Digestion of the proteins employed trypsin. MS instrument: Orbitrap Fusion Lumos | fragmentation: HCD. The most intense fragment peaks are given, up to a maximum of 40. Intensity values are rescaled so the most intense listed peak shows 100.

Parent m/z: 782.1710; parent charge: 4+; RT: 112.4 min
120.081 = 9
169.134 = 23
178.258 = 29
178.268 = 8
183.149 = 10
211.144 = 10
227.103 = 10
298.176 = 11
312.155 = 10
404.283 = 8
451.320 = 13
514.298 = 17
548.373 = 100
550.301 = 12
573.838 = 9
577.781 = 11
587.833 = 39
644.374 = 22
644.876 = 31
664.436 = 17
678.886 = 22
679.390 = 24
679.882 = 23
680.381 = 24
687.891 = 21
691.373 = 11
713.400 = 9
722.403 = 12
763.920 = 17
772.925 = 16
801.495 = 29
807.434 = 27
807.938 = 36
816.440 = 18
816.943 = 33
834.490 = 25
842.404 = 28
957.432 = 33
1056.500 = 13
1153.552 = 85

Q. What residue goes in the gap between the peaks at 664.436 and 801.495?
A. They sit 137.059 apart, and that matches histidine (H) (residue mass 137.059).

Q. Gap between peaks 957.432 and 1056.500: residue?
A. Gap: 99.068 | Match: valine (V) | Residue mass: 99.068

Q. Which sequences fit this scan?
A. [TMTpro]-VIFHPEFLSSTSPLLPVDYEEFVR
Match confidence: confident, 99%

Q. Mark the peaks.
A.
mz,ion
550.301,y4+
842.404,y6+
957.432,y7+
1056.500,y8+
1153.552,y9+
404.283,b1+
664.436,b3+
801.495,b4+
514.298,b6++
587.833,b7++
644.374,b8++
687.891,b9++
678.886,b9-H2O++
722.403,b10-H2O++
772.925,b11-H2O++
816.440,b12-H2O++
183.149,int(PL-CO)
211.144,int(PL)
227.103,int(PE)
298.176,int(SPL)
312.155,int(PVD)
120.081,immonium F
644.876,b8++ isotope
679.390,b9-H2O++ isotope
816.943,b12-H2O++ isotope

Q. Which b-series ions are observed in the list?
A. b1, b3, b4, b6, b7, b8 and b9.